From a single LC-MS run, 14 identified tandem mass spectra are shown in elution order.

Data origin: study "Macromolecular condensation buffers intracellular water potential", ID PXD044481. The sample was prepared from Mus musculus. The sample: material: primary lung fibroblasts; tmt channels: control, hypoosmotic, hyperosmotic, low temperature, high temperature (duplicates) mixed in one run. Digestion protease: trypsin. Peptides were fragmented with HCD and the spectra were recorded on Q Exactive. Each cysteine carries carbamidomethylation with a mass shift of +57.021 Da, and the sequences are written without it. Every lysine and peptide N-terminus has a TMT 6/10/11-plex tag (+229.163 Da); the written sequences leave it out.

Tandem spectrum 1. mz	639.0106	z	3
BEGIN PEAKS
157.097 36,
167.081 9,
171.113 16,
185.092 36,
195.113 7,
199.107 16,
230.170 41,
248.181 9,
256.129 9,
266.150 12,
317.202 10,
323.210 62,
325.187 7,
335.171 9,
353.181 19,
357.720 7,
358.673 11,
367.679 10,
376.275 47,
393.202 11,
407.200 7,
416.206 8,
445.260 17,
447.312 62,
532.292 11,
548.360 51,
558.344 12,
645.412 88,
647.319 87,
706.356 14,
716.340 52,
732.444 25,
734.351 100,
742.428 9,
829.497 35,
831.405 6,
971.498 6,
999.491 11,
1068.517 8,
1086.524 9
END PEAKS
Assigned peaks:
int. SP-CO: 157.097
int. SP-H2O: 167.081
int. PT-CO: 171.113
int. SP: 185.092
int. PP: 195.113
int. PT: 199.107
whole tag: 230.170
int. PAS: 256.129
int. PPA: 266.150
b1: 317.202
y4++: 323.210
int. SPPA: 353.181
y5-H2O++: 357.720
y1: 376.275
b2: 445.260
y2: 447.312
b3: 532.292
y3: 548.360
y4: 645.412
b4: 647.319
a5: 706.356
b5-H2O: 716.340
y5: 732.444
b5: 734.351
y6: 829.497
b6: 831.405
a8: 971.498
b8: 999.491
b9-H2O: 1068.517
b9: 1086.524
Assignment: SQSDSPPASPSPTAK
How sure: confident, 99%
Also possible: nothing close
Theoretical neutral mass: 1914.0100 Da | Precursor mass error: -0.0 ppm | Backbone bonds with an ion: 13 of 14 | Measured neutral mass: 1914.010 Da

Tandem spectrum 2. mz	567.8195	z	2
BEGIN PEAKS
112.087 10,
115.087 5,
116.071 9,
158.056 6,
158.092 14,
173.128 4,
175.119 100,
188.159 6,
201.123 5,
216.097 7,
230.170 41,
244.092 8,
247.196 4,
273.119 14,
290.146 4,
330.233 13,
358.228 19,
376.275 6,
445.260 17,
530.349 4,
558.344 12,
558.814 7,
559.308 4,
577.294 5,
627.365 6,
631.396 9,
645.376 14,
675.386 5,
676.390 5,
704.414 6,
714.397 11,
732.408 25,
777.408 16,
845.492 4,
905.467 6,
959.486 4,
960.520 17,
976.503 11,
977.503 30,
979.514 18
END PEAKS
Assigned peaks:
immonium R-NH3: 112.087
y1-NH3: 158.092
int. SL-CO: 173.128
y1: 175.119
int. SL: 201.123
whole tag: 230.170
y2-NH3: 273.119
y2: 290.146
a1: 330.233
b1: 358.228
b2: 445.260
a3: 530.349
b3: 558.344
precursor-H2O++: 558.814
precursor-NH3++: 559.308
y5: 577.294
b4-H2O: 627.365
b4: 645.376
a5: 704.414
b5-H2O: 714.397
b5: 732.408
y7: 777.408
b6: 845.492
b7: 960.520
Assignment: QSLSSIDR
How sure: confident, 99%
Also possible: nothing close
Theoretical neutral mass: 1133.6243 Da | Precursor mass error: +0.1 ppm | Backbone bonds with an ion: 7 of 7 | Measured neutral mass: 1133.624 Da

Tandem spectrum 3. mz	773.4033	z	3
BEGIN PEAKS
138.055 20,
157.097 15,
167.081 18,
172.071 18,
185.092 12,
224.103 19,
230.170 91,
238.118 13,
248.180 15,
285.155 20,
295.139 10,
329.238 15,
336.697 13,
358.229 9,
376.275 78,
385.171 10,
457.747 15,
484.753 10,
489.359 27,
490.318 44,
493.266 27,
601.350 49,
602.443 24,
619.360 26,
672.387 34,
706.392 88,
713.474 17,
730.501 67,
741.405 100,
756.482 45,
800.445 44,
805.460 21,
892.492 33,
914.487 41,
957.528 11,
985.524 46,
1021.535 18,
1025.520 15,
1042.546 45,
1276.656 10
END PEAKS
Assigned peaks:
int. PS-CO: 157.097
int. PS-H2O: 167.081
int. PS: 185.092
whole tag: 230.170
b1: 329.238
y1: 376.275
int. PSAE: 385.171
y2: 490.318
b4: 601.350
y3: 619.360
b5: 672.387
y4: 706.392
b6: 800.445
y5: 805.460
y6: 892.492
b7: 914.487
a8: 957.528
b8: 985.524
y7: 1021.535
b9-NH3: 1025.520
b9: 1042.546
y10: 1276.656
Assignment: VGTNAQNAGPSAESVSENK
How sure: confident, 99%
Also possible: nothing close
Theoretical neutral mass: 2317.1916 Da | Precursor mass error: -1.5 ppm | Backbone bonds with an ion: 14 of 18 | Measured neutral mass: 2317.188 Da

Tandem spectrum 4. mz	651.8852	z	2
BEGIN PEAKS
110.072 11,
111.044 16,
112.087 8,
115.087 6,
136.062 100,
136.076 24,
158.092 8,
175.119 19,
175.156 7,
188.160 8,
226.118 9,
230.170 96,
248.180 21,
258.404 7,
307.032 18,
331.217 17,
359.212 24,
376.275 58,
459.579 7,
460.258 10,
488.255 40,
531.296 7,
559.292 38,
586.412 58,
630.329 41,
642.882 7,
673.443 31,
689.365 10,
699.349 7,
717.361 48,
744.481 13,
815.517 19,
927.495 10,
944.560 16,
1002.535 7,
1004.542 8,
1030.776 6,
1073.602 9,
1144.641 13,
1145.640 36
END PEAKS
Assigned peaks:
whole tag: 230.170
a1: 331.217
b1: 359.212
y1: 376.275
a2: 460.258
b2: 488.255
a3: 531.296
b3: 559.292
y3: 586.412
b4: 630.329
precursor-H2O++: 642.882
y4: 673.443
a5: 689.365
b5-H2O: 699.349
b5: 717.361
y5: 744.481
y6: 815.517
b7: 927.495
y7: 944.560
Assignment: EEAASPLK
How sure: confident, 99%
Also possible: nothing close
Theoretical neutral mass: 1301.7597 Da | Precursor mass error: -2.9 ppm | Backbone bonds with an ion: 6 of 7 | Measured neutral mass: 1301.756 Da

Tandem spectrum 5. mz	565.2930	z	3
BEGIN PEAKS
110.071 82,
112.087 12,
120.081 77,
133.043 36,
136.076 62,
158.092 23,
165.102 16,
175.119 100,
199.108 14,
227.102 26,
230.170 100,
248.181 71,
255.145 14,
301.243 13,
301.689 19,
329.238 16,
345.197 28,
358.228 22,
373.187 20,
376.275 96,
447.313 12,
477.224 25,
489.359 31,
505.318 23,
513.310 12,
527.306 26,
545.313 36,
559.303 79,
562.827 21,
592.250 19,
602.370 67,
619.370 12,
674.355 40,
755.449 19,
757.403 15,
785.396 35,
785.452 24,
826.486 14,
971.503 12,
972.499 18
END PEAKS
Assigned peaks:
immonium F: 120.081
immonium C(cam): 133.043
whole tag: 230.170
y3++: 301.689
b1: 358.228
y4-NH3++: 373.187
y1: 376.275
y2: 505.318
b3: 559.303
y3: 602.370
a5: 757.403
b5: 785.396
Assignment: QSNPEFCPEK
How sure: confident, 99%
Also possible: nothing close
Theoretical neutral mass: 1692.8547 Da | Precursor mass error: +1.5 ppm | Backbone bonds with an ion: 6 of 9 | Measured neutral mass: 1692.857 Da

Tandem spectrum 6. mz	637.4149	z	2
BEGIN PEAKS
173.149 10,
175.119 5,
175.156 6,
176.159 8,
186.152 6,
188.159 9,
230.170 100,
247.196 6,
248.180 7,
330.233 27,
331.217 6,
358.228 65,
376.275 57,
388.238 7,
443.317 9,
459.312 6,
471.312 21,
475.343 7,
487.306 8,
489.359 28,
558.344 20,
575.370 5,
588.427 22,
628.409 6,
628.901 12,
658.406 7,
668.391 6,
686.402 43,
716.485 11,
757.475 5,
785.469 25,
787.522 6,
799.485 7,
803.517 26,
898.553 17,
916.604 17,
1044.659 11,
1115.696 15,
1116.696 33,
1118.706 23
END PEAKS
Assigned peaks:
whole tag: 230.170
a1: 330.233
b1: 358.228
y1: 376.275
a2: 443.317
b2: 471.312
y2: 489.359
b3: 558.344
y3: 588.427
precursor-H2O++: 628.409
precursor-NH3++: 628.901
a4: 658.406
b4-H2O: 668.391
b4: 686.402
y4: 716.485
a5: 757.475
b5: 785.469
y5: 803.517
b6: 898.553
y6: 916.604
Assignment: QISQVLK
How sure: fairly confident, 85%
Also possible: another sequence or form (doubtful, 15%)
Theoretical neutral mass: 1272.8171 Da | Precursor mass error: -1.5 ppm | Backbone bonds with an ion: 6 of 6 | Measured neutral mass: 1272.815 Da

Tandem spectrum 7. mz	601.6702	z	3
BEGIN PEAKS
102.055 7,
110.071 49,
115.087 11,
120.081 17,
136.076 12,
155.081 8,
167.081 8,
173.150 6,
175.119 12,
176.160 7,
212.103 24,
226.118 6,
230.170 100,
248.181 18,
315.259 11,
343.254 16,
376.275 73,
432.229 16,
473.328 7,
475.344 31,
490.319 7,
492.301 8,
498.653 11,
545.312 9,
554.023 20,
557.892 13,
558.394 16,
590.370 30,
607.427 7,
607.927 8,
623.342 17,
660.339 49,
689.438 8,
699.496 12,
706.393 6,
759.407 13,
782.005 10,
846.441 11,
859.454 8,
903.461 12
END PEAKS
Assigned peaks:
whole tag: 230.170
y1: 376.275
b2: 432.229
y2: 475.344
b3: 545.312
y3: 590.370
b4: 660.339
y4: 689.438
b5: 759.407
b6: 846.441
b7: 903.461
Assignment: SDIDVSGPNVDVK
How sure: confident, 99%
Also possible: nothing close
Theoretical neutral mass: 1801.9827 Da | Precursor mass error: +3.3 ppm | Backbone bonds with an ion: 10 of 12 | Measured neutral mass: 1801.989 Da

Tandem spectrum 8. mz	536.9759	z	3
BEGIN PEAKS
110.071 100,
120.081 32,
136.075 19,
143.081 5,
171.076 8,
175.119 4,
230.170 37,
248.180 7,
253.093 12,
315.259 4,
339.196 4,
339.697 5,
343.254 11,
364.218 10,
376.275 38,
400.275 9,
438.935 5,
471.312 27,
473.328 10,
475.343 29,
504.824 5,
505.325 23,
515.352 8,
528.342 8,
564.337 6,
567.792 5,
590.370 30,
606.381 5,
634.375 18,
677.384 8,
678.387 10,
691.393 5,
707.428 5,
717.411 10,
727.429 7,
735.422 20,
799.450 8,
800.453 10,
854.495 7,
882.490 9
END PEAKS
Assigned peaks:
immonium H: 110.071
immonium F: 120.081
immonium Y: 136.075
whole tag: 230.170
int. HD: 253.093
a1: 315.259
b1: 343.254
y4++: 364.218
y1: 376.275
b2: 471.312
y2: 475.343
b7++: 567.792
y3: 590.370
a3: 606.381
b3: 634.375
a4: 707.428
b4-H2O: 717.411
y4: 727.429
b4: 735.422
a5: 854.495
b5: 882.490
Assignment: LQYTFHDVK
How sure: confident, 99%
Also possible: nothing close
Theoretical neutral mass: 1607.9077 Da | Precursor mass error: -1.1 ppm | Backbone bonds with an ion: 8 of 8 | Measured neutral mass: 1607.906 Da

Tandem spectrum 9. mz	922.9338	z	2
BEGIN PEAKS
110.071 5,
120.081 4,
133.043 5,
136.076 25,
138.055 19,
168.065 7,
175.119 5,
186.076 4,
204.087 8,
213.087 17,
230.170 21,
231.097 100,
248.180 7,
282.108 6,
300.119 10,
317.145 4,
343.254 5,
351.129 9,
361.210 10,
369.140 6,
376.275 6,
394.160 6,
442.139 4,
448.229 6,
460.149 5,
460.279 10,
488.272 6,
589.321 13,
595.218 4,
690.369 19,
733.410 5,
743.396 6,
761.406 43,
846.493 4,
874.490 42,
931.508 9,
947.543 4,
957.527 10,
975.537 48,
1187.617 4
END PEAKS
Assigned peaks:
immonium F: 120.081
immonium Y: 136.076
y1: 175.119
whole tag: 230.170
b1: 343.254
y3: 448.229
Assignment: LYEQEQFDDWSR
How sure: fairly confident, 90%
Also possible: nothing close
Theoretical neutral mass: 1843.8580 Da | Precursor mass error: -2.7 ppm | Backbone bonds with an ion: 3 of 11 | Measured neutral mass: 1843.853 Da

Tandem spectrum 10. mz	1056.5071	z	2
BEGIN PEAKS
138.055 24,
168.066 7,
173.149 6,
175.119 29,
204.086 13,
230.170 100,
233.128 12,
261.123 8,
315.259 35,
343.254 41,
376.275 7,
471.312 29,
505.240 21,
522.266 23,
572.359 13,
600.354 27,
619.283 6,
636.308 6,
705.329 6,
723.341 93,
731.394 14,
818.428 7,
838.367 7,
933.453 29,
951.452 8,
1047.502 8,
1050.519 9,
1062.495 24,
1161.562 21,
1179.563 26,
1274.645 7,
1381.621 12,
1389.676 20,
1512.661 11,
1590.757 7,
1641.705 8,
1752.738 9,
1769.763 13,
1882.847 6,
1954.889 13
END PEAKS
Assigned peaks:
y1: 175.119
whole tag: 230.170
int. PY-CO: 233.128
int. PY: 261.123
a1: 315.259
b1: 343.254
b2: 471.312
y4-NH3: 505.240
y4: 522.266
a3: 572.359
b3: 600.354
y5-NH3: 619.283
y5: 636.308
y6-H2O: 705.329
y6: 723.341
b4: 731.394
b5: 818.428
y7: 838.367
b6: 933.453
y8: 951.452
precursor-H2O++: 1047.502
y9: 1050.519
b7: 1062.495
b8: 1161.562
y10: 1179.563
b9: 1274.645
y12: 1381.621
b10: 1389.676
y13: 1512.661
b12: 1590.757
y14: 1641.705
y15-NH3: 1752.738
y15: 1769.763
Assignment: IQEMSDEVLDSNPYSR
How sure: confident, 99%
Also possible: nothing close
Theoretical neutral mass: 2111.0044 Da | Precursor mass error: -2.2 ppm | Backbone bonds with an ion: 13 of 15 | Measured neutral mass: 2111.000 Da

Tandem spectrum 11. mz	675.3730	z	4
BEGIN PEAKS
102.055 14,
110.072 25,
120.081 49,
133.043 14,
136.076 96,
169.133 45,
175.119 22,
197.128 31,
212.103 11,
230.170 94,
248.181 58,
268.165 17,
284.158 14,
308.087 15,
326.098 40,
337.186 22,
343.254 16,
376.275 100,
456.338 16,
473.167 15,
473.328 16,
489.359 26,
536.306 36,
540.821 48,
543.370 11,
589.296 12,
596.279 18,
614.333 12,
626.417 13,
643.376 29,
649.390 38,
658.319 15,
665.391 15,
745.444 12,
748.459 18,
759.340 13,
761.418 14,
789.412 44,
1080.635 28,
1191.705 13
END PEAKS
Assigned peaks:
immonium H: 110.072
immonium F: 120.081
immonium C(cam): 133.043
whole tag: 230.170
int. PVA: 268.165
y1: 376.275
y2: 489.359
y8++: 540.821
b4: 589.296
y3: 626.417
b5-H2O: 658.319
a6: 761.418
b6: 789.412
y8: 1080.635
Assignment: AAGCSIPVASVATGFPAGQTHLK
How sure: fairly confident, 90%
Also possible: nothing close
Theoretical neutral mass: 2697.4678 Da | Precursor mass error: -1.8 ppm | Backbone bonds with an ion: 6 of 22 | Measured neutral mass: 2697.463 Da

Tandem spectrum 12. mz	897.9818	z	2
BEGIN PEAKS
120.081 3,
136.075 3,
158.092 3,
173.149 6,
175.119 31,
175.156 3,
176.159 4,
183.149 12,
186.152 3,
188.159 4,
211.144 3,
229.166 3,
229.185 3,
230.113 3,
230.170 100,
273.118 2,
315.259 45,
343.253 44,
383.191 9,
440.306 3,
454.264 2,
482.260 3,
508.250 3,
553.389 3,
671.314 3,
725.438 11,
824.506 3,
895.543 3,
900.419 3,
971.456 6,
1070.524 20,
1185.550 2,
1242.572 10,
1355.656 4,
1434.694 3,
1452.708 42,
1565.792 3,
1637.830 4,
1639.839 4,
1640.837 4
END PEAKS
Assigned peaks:
immonium F: 120.081
immonium Y: 136.075
y1-NH3: 158.092
y1: 175.119
int. PI-CO: 183.149
int. PI: 211.144
int. TQ: 230.113
whole tag: 230.170
y2-NH3: 273.118
a1: 315.259
b1: 343.253
int. PIGD: 383.191
b2: 440.306
int. PIGDV: 482.260
y4: 508.250
b3: 553.389
y5: 671.314
b5: 725.438
b6: 824.506
b7: 895.543
y7: 900.419
y8: 971.456
y9: 1070.524
y10: 1185.550
y11: 1242.572
y12: 1355.656
y13-H2O: 1434.694
y13: 1452.708
Assignment: LPIGDVATQYFADR
How sure: confident, 99%
Also possible: nothing close
Theoretical neutral mass: 1793.9515 Da | Precursor mass error: -1.4 ppm | Backbone bonds with an ion: 10 of 13 | Measured neutral mass: 1793.949 Da

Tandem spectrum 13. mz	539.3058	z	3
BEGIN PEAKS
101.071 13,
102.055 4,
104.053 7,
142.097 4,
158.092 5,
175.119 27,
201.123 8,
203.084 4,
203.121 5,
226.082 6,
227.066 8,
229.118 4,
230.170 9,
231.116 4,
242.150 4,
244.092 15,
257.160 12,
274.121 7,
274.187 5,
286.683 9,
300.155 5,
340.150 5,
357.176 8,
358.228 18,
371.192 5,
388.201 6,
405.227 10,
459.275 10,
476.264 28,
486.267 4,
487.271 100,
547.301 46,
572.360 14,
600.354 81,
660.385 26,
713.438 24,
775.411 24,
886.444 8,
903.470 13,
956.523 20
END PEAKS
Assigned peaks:
immonium Q: 101.071
immonium E: 102.055
immonium M: 104.053
y1-NH3: 158.092
y1: 175.119
int. DL-CO: 201.123
int. AM: 203.084
int. MV-CO: 203.121
int. DL: 229.118
whole tag: 230.170
int. MV: 231.116
int. IQ: 242.150
int. QD: 244.092
y2-NH3: 257.160
int. AAM: 274.121
y2: 274.187
int. DLA: 300.155
int. IQD: 357.176
b1: 358.228
int. DLAA: 371.192
y3-NH3: 388.201
y3: 405.227
a2: 459.275
y4: 476.264
b2: 487.271
y5: 547.301
a3: 572.360
b3: 600.354
y6: 660.385
b4: 713.438
y7: 775.411
y8-NH3: 886.444
y8: 903.470
b6: 956.523
Assignment: QEIIQDLAAMVR
How sure: confident, 99%
Also possible: nothing close
Theoretical neutral mass: 1614.8966 Da | Precursor mass error: -0.6 ppm | Backbone bonds with an ion: 11 of 11 | Measured neutral mass: 1614.896 Da

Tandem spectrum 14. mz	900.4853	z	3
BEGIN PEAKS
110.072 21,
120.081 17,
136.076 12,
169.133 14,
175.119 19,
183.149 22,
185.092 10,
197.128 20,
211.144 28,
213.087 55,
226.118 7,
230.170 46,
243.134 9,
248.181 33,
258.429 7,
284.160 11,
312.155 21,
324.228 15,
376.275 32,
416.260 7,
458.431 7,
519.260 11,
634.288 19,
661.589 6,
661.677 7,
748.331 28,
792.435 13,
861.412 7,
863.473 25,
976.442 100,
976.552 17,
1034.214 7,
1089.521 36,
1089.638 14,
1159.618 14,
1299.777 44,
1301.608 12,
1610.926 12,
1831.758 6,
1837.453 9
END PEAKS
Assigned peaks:
immonium F: 120.081
int. VP-CO: 169.133
y1: 175.119
int. IP-CO: 183.149
int. PD-CO: 185.092
int. VP: 197.128
int. IP: 211.144
int. PD: 213.087
whole tag: 230.170
int. PDV: 312.155
int. PLL: 324.228
y3: 416.260
b3: 519.260
b4: 634.288
b5: 748.331
y6: 792.435
b6: 861.412
y7: 863.473
b7: 976.442
y8: 976.552
b8: 1089.521
y9: 1089.638
y11: 1299.777
b10: 1301.608
y14: 1610.926
Assignment: SSDDNIDIPDVPLLLAQTFIQR
How sure: confident, 99%
Also possible: nothing close
Theoretical neutral mass: 2698.4381 Da | Precursor mass error: -1.5 ppm | Backbone bonds with an ion: 14 of 21 | Measured neutral mass: 2698.434 Da